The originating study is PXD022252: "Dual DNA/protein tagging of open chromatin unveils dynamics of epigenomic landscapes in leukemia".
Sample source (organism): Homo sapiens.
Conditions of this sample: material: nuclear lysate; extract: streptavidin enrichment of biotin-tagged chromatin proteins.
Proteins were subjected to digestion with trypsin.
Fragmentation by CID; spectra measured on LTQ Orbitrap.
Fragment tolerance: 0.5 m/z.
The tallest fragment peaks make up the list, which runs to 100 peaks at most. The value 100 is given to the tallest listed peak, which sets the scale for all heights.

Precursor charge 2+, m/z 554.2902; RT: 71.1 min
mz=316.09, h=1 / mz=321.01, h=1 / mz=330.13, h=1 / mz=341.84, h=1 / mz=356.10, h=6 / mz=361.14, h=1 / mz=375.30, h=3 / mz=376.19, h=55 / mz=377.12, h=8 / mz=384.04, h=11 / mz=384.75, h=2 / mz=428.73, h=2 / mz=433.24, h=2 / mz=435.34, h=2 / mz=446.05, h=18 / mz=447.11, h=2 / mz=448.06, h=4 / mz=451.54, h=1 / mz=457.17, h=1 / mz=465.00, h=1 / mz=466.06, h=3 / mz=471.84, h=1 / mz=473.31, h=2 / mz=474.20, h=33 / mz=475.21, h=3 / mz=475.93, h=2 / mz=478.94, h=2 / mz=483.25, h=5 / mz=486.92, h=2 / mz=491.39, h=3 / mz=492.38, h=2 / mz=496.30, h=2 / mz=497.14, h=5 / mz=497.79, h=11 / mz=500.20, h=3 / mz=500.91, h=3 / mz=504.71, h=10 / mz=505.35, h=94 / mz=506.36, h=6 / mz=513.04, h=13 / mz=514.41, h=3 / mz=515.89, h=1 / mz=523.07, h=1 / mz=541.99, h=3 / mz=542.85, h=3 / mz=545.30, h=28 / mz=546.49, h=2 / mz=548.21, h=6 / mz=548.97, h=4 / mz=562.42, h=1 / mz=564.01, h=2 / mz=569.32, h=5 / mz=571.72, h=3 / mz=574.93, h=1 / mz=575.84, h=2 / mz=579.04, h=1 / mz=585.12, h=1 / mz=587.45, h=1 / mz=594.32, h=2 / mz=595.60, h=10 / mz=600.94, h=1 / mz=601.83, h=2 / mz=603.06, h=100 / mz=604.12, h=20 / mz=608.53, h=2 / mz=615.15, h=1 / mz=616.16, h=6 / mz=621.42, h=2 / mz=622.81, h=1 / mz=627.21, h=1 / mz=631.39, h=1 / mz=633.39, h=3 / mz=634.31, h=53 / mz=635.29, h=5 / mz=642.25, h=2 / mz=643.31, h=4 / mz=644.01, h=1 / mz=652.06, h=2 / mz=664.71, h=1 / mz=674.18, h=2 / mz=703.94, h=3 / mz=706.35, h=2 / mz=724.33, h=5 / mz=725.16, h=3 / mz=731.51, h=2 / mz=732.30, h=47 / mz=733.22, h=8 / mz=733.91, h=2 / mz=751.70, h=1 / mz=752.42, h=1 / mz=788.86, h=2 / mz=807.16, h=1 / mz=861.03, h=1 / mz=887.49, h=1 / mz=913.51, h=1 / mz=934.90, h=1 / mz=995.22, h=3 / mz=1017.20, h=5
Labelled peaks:
376.19: y1 or b3
505.35: b4
506.36: b4 iso1
545.30: precursor-H2O^2+
603.06: y3
604.12: y3 iso1
616.16: b5-NH3
732.30: y4
733.22: y4 iso1
Likeliest peptide: [Acetyl]-MMAEQVK[TMT6plex]
P(correct): 0.75
Close rivals: -
Measured neutral mass: 1106.566 Da